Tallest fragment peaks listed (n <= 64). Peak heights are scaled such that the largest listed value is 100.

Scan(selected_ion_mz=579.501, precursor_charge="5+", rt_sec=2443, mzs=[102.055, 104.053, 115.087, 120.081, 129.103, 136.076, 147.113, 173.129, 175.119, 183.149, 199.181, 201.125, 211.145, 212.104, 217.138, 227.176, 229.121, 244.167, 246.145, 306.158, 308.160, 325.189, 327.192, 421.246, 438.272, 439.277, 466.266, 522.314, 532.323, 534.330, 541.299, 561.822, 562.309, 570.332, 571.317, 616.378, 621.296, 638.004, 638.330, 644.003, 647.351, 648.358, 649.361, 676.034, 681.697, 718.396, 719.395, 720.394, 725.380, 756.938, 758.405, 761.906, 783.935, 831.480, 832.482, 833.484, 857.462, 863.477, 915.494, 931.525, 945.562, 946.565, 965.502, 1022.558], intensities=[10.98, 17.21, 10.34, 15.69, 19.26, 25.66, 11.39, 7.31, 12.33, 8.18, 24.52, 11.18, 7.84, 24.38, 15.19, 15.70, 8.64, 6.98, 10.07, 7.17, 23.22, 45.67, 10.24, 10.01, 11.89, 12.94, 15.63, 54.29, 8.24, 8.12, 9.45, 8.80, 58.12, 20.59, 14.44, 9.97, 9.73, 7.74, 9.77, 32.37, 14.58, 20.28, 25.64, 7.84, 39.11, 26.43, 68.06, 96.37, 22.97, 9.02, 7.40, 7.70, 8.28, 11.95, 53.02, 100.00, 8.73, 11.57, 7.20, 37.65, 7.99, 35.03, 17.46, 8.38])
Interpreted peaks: y1 +K at 147.11, y7 at 832.48, y13 2+ at 783.94, y14 2+ +F at 857.46, y16 2+ +SE at 965.50, y16 3+ at 644.00, y17 3+ +L at 681.70, y18 3+ +M at 725.38, y19 3+ +V at 758.41, b6 at 621.30, y1-H2O at 129.10, a2 at 115.09, Imm-E at 102.06, Imm-M at 104.05, Imm-F at 120.08, Imm-Y at 136.08
Best hit: AAYSVEVMLSEFKNIYDTQKETAKK (confidence 0.90)
Mods: none
Chemical formula: C129H205N31O42S
Calculated mass: 2892.4579 Da
Bond coverage: 8 of 24
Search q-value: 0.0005
Taxon: Methanococcus maripaludis
Looks chimeric with: NPLLADLMLR (2+), giving y1 at 175.12, b2 at 212.10, b3 at 325.19, b4 at 438.27, y6 at 718.40, y7 at 831.48

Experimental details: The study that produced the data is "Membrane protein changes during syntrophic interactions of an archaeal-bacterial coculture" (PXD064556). Organisms in this study: Nitratidesulfovibrio vulgaris str. Hildenborough and Methanococcus maripaludis S2. Sample details: treatment: monoculture; material: whole cells; medium: CCMA medium, anaerobic, 37 °C; time: stationary phase. The protease used was trypsin. Which instrument and fragmentation? Orbitrap Exploris 480 and HCD.